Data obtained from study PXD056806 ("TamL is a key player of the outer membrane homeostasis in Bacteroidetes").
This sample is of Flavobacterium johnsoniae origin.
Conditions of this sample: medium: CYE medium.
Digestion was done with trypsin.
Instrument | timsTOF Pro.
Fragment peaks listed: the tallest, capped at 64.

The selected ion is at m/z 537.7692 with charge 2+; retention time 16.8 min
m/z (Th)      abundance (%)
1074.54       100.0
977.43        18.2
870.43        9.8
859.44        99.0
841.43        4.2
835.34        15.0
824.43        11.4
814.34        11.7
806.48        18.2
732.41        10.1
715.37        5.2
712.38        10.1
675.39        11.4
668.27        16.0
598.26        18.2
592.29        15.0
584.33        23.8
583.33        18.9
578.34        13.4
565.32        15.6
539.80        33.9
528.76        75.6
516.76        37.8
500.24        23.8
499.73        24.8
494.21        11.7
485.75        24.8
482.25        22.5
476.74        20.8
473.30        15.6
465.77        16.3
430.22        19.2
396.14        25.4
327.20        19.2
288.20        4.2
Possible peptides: {"NTFETHGLR": "98%"}
PTMs: none | Elemental formula: C46H71N15O15 | Monoisotopic mass: 1073.5254 Da | Error: -1.5 ppm | Cleavages seen: 4 of 8 | Protein match: Aspartyl protease (SAMN05444388_10512, A0A1M5NHJ5) | Residues: 103-111 | Protein's organism: Flavobacterium johnsoniae | Stretches of unproven order: N1-T2, T5-G7, L8-R9
Fragment ions: 288.20 y2, 430.22 y7^2, 528.76 precursor-H2O^2, 565.32 y5-H2O, 583.33 y5, 712.38 y6, 841.43 y7-H2O, 859.44 y7